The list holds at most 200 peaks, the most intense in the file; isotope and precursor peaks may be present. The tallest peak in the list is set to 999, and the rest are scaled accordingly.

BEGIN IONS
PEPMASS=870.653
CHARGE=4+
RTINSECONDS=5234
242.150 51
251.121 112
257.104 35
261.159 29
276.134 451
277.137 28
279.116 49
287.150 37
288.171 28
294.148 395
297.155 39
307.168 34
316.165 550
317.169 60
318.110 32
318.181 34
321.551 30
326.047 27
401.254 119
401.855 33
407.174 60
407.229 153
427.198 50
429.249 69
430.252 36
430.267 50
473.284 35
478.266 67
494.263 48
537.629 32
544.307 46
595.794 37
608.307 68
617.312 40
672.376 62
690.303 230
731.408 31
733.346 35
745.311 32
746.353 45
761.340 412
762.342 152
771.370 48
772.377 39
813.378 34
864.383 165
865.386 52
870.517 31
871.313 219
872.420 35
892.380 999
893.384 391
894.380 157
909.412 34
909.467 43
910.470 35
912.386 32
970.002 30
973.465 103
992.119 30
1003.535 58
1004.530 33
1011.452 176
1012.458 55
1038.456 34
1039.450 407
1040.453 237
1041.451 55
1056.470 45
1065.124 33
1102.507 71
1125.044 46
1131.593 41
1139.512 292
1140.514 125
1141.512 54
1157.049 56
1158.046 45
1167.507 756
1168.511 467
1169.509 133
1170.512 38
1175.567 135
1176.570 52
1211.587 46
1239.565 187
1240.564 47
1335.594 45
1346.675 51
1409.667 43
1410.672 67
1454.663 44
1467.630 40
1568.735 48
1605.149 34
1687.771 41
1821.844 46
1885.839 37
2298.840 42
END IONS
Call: FRC(cam)PEAMFQPAFLGMESAGIHETTYNSIM(ox)K
Probability: 0.99
Mods: carbamidomethylation on C3 and oxidation on M29; Theoretical neutral mass: 3478.5818 Da; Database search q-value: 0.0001; Neutral mass: 3478.583 Da
Fragment assignments:
  294.15 y2 +M(ox)K
  407.23 y3 +I
  494.26 y4 +S
  608.31 y5 +N
  771.37 y6 +Y
  872.42 y7 +T
  973.47 y8 +T
  1102.51 y9 +E
  1239.57 y10 +H
  1409.67 y12 +GI
  1157.05 y21++
  690.30 b5
  761.34 b6 +A
  892.38 b7 +M
  1039.45 b8 +F
  1167.51 b9 +Q
  1335.59 b11 +PA
  430.27 y4-CH4SO
  544.31 y5-CH4SO
  909.47 y8-CH4SO
  1175.57 y10-CH4SO
  1125.04 y21-CH4SO++
  287.15 b2-NH3
  733.35 a6
  864.38 a7
  1011.45 a8
  1139.51 a9
  242.15 internal AGI
  251.12 internal MF-CO
  261.16 internal FL
  276.13 internal FQ
  279.12 internal MF
  297.16 internal QPA
  316.17 internal PAF
  318.11 internal GME
  318.18 internal FLG
  407.17 internal MFQ
  429.25 internal PAFL
  617.31 internal PAFLGM
  277.14 internal FQ isotope
  317.17 internal PAF isotope
  430.25 internal PAFL isotope
  762.34 b6 isotope
  772.38 y6 isotope
  865.39 a7 isotope
  893.38 b7 isotope
  894.38 b7 2nd isotope
  910.47 y8-CH4SO isotope
  1012.46 a8 isotope
  1040.45 b8 isotope
  1041.45 b8 2nd isotope
  1140.51 a9 isotope
  1141.51 a9 2nd isotope
  1168.51 b9 isotope
  1169.51 b9 2nd isotope
  1170.51 b9 3rd isotope
  1176.57 y10-CH4SO isotope
  1240.56 y10 isotope
  1410.67 y12 isotope

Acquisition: The peptides result from digestion with trypsin. Note that the instrument was Q Exactive.